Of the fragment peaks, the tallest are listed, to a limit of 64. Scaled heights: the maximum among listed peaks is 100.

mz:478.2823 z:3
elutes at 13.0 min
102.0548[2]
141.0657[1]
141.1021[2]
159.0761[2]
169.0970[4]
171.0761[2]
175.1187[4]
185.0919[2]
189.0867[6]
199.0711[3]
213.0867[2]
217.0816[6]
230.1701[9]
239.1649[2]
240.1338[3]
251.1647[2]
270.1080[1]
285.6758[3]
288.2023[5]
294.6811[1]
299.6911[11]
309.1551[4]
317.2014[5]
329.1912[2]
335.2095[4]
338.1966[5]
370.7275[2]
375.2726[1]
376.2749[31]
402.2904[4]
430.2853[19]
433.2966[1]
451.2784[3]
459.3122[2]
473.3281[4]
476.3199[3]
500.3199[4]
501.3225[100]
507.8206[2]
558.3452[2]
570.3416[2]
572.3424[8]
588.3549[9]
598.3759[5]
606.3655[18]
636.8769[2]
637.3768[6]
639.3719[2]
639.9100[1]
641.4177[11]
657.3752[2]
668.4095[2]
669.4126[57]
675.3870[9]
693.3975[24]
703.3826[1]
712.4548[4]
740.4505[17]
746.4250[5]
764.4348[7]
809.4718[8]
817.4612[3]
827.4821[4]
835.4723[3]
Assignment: [+229.1629]-SIAPAASETK[+229.1629]
Conf.: high, 99%
Share of listed intensity explained: 82%; Backbone bonds with an ion: 9 of 9; Organism: Chaetomium thermophilum; Observed mass: 1431.825 Da; Termini: one end was not made by the enzyme; Order not shown by the fragments: none
Fragment annotation:
501.3225,b(3)
669.4126,b(5)
376.2749,y(1)
693.3975,y(4)
430.2853,b(2)
606.3655,y(3)
740.4505,b(6)
641.4177,a(5)
230.1701,cleaved tag
588.3549,y(3)-H2O
675.3870,y(4)-H2O
809.4718,b(7)-H2O
764.4348,y(5)
189.0867,int(SE-CO)
217.0816,int(SE)
746.4250,y(5)-H2O
598.3759,b(4)
317.2014,b(1)
338.1966,y(4)-H2O^2
473.3281,a(3)
712.4548,a(6)
169.0970,int(AP)
402.2904,a(2)
827.4821,b(7)
199.0711,int(SE-H2O)
817.4612,y(6)-H2O
835.4723,y(6)
240.1338,int(APA)
102.0548,immonium E
239.1649,y(2)^2
459.3122,y(2)-H2O
159.0761,int(AS)
141.1021,int(AP-CO)
141.0657,int(AS-H2O)
294.6811,y(3)-H2O^2

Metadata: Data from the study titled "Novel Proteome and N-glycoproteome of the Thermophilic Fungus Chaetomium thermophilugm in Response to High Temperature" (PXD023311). Species: Thermochaetoides thermophila. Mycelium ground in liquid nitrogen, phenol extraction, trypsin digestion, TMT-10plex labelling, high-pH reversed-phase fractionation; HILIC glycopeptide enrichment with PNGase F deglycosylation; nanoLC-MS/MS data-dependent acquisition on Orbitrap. Sample conditions: strain: CGMCC 3.17990; material: mycelium; medium: CCM medium; time: 3 days growth; temperature: 30, 50 and 55 °C mixed in one TMT set; fraction: 1. The enzyme used for digestion was trypsin. Tandem mass spectra were obtained on Q Exactive Plus by means of HCD fragmentation.